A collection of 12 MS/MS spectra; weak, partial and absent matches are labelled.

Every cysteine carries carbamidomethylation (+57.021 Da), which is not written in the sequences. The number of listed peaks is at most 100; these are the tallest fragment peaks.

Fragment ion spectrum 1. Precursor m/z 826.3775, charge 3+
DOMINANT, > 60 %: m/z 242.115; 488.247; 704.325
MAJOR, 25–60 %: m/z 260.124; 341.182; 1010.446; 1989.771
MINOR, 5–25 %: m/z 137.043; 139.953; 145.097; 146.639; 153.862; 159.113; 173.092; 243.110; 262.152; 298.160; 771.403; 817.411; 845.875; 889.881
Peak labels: y2 at 262.152; y4 at 488.247; y6 at 704.325; y7 at 817.411; y14++ at 845.875; y17++ at 1010.446; b2 at 173.092; b3 at 260.124; b3-H2O at 242.115; b4-H2O at 341.182; a2 at 145.097; internal-NQ at 243.110
Hits:
- TASVVNQSYNSEQDHISEPESR - 90%
Modified residues: none; Backbone bonds with an ion: 8 of 21

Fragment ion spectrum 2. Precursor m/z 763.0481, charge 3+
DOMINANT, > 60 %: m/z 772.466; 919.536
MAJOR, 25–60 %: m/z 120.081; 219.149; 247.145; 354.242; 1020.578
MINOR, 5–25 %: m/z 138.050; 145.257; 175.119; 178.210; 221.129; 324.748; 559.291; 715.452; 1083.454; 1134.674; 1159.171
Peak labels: y1 at 175.119; y6 at 715.452; y7 at 772.466; y8 at 919.536; y9 at 1020.578; b2 at 247.145; b6-H2O at 559.291; a2 at 219.149; immonium F at 120.081
Hits:
- VFASATEDM[Oxidation]DALTFGTNVLLR - 90%
Modified residues: oxidation on M9; Backbone bonds with an ion: 6 of 20

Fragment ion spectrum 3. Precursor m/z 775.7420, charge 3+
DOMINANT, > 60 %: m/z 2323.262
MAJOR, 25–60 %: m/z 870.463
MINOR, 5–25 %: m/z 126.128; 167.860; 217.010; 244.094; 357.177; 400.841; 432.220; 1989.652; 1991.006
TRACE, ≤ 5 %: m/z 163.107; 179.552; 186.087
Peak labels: y4 at 432.220; y8 at 870.463; b2 at 244.094; b3 at 357.177
Hits:
- DQLLVLGDTMLANAPLLDGAER - 60%

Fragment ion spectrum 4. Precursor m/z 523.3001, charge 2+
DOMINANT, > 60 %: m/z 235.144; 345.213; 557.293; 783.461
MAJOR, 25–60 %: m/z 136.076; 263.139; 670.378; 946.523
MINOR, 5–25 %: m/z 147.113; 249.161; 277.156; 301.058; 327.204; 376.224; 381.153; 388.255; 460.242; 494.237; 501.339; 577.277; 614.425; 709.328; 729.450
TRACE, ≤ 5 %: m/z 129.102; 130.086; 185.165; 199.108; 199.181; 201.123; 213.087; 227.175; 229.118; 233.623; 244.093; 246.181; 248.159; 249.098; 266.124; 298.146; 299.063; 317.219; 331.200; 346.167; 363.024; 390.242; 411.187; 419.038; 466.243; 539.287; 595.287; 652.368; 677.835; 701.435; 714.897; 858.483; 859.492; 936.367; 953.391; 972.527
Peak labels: y1 at 147.113; y2 at 248.159; y3 at 345.213; y4 at 460.242; y5 at 557.293; y6 at 670.378; y7 at 783.461; y8 at 946.523; b2 at 263.139; b3 at 376.224; y1-H2O at 129.102; y1-NH3 at 130.086; y3-H2O at 327.204; y5-H2O at 539.287; y6-H2O at 652.368; a2 at 235.144; internal-PT at 199.108; internal-LL-CO at 199.181; internal-PD at 213.087; internal-LL at 227.175; internal-YL-CO at 249.161; internal-YL at 277.156; internal-YLL at 390.242; internal-PDPT at 411.187; immonium Y at 136.076
Hits:
- VYLLPDPTK - 99%
Modified residues: none; Backbone bonds with an ion: 8 of 8

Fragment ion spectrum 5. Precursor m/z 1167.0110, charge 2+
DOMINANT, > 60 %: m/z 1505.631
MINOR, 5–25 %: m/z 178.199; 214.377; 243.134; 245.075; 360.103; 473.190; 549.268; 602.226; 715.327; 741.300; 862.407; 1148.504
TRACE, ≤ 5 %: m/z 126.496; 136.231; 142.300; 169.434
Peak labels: y5 at 549.268; y8 at 862.407; y11 at 1148.504; y14 at 1505.631; b2 at 243.134; b6 at 715.327; internal-IDED at 473.190
Hits:
- IEIDEDLPEMGDNPSEMEAAK - 80%
- IEIDEDLPEMGDNPAEM[Oxidation]EAAK - 5%

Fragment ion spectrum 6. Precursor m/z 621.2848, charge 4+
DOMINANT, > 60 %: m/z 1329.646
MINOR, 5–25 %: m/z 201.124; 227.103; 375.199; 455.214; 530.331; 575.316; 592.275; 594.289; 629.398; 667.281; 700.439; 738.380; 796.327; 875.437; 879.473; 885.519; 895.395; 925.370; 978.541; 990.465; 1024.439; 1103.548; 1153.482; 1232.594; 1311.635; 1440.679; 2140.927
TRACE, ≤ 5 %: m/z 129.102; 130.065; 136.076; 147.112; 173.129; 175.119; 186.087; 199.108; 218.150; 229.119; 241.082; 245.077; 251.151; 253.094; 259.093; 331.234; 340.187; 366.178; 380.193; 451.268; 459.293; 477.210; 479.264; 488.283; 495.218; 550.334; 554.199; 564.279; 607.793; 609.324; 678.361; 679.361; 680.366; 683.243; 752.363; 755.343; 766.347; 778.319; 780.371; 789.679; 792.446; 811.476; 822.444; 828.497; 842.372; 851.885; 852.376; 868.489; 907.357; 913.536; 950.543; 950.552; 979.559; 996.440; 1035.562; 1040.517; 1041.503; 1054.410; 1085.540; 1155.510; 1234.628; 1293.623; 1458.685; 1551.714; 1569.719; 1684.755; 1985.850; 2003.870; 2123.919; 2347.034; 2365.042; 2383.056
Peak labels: y1 at 175.119; y3 at 375.199; y4 at 488.283; y5 at 575.316; y6 at 738.380; y7 at 875.437; y8 at 990.465; y9 at 1103.548; y10 at 1232.594; y11 at 1329.646; y12 at 1458.685; y14++ at 851.885; y16 at 2003.870; y17 at 2140.927; y19 at 2383.056; b2 at 229.119; b4 at 479.264; b5 at 594.289; b6 at 780.371; b7 at 895.395; b8 at 1024.439; b9 at 1153.482; y9-H2O at 1085.540; y10-H2O++ at 607.793; y11-H2O at 1311.635; y12-H2O at 1440.679; y13-H2O at 1569.719; y14-H2O at 1684.755; y16-H2O at 1985.850; y19-H2O at 2365.042; a2 at 201.124; a4 at 451.268; a8 at 996.440; internal-EP-CO at 199.108; internal-EP at 227.103; internal-EE-H2O at 241.082; internal-DE at 245.077; internal-LH at 251.151; internal-HD at 253.094; internal-EE at 259.093; internal-PEL at 340.187; internal-LHD at 366.178; internal-ELH at 380.193; internal-PELD at 455.214; internal-ELHD at 495.218; internal-HDWD at 554.199; internal-PELDH at 592.275; internal-PELDHY at 755.343; immonium Y at 136.076
Hits:
- VELHDWDEEPELDHYSIAER - 99%
Modified residues: none; Backbone bonds with an ion: 18 of 19

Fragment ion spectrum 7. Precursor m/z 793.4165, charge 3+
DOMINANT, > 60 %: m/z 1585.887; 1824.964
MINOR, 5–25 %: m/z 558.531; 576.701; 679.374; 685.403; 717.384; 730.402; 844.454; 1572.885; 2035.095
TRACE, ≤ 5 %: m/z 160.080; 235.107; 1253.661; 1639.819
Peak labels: y12++ at 730.402; y13 at 1572.885; y14++ at 844.454; y15 at 1824.964; y17 at 2035.095; y18+++ at 717.384
Hits:
- DLDPLHDLPYLLLESSERPR - 90%
Modified residues: none; Backbone bonds with an ion: 6 of 19

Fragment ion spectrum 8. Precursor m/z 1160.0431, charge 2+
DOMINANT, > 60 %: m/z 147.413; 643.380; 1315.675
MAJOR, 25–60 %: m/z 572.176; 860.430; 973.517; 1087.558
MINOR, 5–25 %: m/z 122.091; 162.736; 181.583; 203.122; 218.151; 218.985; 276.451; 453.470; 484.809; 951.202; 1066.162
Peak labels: y2 at 218.151; y6 at 643.380; y8 at 860.430; y9 at 973.517; y10 at 1087.558; y12 at 1315.675; a2 at 203.122
Hits:
- MVEGQCDAIDINLGCPQSIAK - 90%
Modified residues: only the fixed ones; Backbone bonds with an ion: 6 of 20

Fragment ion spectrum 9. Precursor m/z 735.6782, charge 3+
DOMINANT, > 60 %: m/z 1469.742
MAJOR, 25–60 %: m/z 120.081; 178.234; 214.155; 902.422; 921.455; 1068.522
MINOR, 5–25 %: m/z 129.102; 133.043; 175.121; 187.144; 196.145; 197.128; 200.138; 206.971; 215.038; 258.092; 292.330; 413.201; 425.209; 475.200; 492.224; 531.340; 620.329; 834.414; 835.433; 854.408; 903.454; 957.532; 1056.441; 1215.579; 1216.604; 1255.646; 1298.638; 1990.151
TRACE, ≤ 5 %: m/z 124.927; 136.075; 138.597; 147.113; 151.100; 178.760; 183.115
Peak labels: y1 at 147.113; y5 at 620.329; y7 at 834.414; y8 at 921.455; y9 at 1068.522; y10 at 1215.579; y16++ at 902.422; y1-H2O at 129.102; y8-H2O at 903.454; a2 at 214.155; immonium F at 120.081; immonium C(cam) at 133.043
Hits:
- QICPTTAAM[Oxidation]FFSVDDETKK - 90%
Modified residues: oxidation on M9; Backbone bonds with an ion: 7 of 18

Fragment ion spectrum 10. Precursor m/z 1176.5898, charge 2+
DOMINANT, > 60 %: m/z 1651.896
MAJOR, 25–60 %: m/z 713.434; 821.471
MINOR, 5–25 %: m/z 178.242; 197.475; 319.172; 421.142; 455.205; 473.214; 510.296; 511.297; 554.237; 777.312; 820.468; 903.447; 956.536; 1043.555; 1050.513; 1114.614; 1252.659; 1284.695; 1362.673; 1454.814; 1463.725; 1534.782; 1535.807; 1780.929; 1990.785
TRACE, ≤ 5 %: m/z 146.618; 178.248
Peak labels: y3 at 319.172; y7 at 713.434; y9 at 956.536; y16 at 1651.896; y17 at 1780.929; b5-H2O at 554.237
Hits:
- EQGWAEPTGIQAQGWPIALSGR - 60%

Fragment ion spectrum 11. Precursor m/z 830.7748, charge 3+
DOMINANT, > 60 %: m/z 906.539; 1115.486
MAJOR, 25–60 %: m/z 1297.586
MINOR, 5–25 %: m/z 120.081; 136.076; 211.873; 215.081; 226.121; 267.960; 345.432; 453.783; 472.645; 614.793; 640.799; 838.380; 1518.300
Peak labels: y9 at 906.539; b7 at 838.380; b9 at 1115.486; b10++ at 614.793; b11-H2O at 1297.586; immonium Y at 136.076
Hits:
- DRHEQTAYNLSVGLPPVLNPAAK - 60%

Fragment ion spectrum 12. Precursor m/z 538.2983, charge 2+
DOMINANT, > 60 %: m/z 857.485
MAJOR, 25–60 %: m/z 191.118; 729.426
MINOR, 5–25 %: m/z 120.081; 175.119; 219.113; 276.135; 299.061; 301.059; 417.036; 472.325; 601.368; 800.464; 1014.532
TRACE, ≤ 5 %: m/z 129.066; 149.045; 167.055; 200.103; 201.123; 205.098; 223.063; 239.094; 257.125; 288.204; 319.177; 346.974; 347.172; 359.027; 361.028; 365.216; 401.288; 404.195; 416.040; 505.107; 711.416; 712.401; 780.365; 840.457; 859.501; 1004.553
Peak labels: y1 at 175.119; y2 at 288.204; y3 at 401.288; y4 at 472.325; y5 at 601.368; y6 at 729.426; y6++ at 365.216; y7 at 800.464; y8 at 857.485; y9 at 1004.553; b2 at 219.113; b3 at 276.135; b4 at 347.172; y6-H2O at 711.416; y6-NH3 at 712.401; y8-NH3 at 840.457; a2 at 191.118; a4 at 319.177; internal-GA at 129.066; internal-AQ at 200.103; internal-FG at 205.098; internal-GAQ at 257.125; internal-FGAQ at 404.195; immonium F at 120.081
Hits:
- AFGAQEALIR - 99%
Modified residues: none; Backbone bonds with an ion: 9 of 9

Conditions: Organisms in this study: Spodoptera frugiperda and Trichoplusia ni. Protease used: trypsin. Peaks come from MaxQuant's processed lists, in which most multiply charged fragments are given as 1+.